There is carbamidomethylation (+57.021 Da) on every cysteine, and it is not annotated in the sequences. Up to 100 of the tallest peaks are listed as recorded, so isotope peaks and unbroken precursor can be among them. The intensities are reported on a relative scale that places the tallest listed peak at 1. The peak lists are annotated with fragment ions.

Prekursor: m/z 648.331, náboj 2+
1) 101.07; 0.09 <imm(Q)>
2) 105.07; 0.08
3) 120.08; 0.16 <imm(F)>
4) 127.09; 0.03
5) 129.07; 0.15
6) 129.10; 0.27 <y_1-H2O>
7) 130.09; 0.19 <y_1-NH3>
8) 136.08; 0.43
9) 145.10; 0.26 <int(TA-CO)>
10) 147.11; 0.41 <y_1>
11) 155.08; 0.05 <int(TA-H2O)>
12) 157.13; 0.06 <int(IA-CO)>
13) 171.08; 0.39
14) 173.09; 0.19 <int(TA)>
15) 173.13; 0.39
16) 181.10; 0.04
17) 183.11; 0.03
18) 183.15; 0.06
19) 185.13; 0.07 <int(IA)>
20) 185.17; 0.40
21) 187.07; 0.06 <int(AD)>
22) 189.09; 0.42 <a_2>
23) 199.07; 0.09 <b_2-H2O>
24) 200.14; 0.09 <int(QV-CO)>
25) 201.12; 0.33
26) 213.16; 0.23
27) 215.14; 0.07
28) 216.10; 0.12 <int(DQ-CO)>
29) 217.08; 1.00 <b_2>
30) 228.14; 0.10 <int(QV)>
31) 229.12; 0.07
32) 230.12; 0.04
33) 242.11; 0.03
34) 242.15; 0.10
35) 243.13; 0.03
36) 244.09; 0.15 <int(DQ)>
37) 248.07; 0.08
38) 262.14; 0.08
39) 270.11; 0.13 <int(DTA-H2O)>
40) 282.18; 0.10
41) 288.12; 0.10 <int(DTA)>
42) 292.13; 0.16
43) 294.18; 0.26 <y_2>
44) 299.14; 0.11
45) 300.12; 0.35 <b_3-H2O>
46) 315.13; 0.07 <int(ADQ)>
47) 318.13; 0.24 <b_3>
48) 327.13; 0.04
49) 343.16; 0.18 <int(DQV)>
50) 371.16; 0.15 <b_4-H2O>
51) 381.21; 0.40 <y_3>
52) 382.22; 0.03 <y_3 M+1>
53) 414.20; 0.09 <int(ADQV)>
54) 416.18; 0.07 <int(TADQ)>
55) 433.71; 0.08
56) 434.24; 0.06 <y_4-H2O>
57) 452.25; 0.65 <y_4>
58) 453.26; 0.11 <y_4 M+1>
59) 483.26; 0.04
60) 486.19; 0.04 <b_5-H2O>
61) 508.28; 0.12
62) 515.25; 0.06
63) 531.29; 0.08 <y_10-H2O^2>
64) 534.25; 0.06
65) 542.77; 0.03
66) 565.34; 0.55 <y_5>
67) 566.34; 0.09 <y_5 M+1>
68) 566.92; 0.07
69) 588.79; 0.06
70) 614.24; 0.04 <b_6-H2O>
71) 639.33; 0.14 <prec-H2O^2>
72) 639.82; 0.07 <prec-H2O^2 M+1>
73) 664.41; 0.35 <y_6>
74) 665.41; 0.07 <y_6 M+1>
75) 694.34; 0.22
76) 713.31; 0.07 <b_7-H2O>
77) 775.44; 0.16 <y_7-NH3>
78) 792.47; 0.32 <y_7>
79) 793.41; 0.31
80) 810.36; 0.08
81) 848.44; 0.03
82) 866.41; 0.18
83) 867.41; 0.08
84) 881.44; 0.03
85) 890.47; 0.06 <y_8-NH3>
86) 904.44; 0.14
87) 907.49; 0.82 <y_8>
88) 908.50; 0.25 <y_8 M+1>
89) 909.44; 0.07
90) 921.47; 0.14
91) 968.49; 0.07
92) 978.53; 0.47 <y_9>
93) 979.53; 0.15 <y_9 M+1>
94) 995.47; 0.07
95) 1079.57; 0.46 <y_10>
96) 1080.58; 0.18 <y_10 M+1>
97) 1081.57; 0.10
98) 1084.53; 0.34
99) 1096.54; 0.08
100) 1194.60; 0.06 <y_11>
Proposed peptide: TDTADQVIASFK
How sure: 99%
Other candidates: none close
Modified residues: none
Elemental formula: C56H90N14O21
Monoisotopic mass: 1294.6405 Da
Intensity explained: 65%
Source protein: Alpha-actinin-4 (ACTN4, O43707)
Location: 842-853
Taxon: Homo sapiens
Precursor neutral mass: 1294.647 Da
Probable co-eluting peptide: VLYQVEGFVDK (2+), giving b_2 213.16, y_2 262.14, y_4 508.28, y_7 793.41, y_8 921.47, y_9 1084.53

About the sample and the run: The analysed material came from Homo sapiens. Sample conditions: material: colorectal tissue, microdissected cells (FFPE); clinical group: adenoma. MS/MS fragmentation: HCD.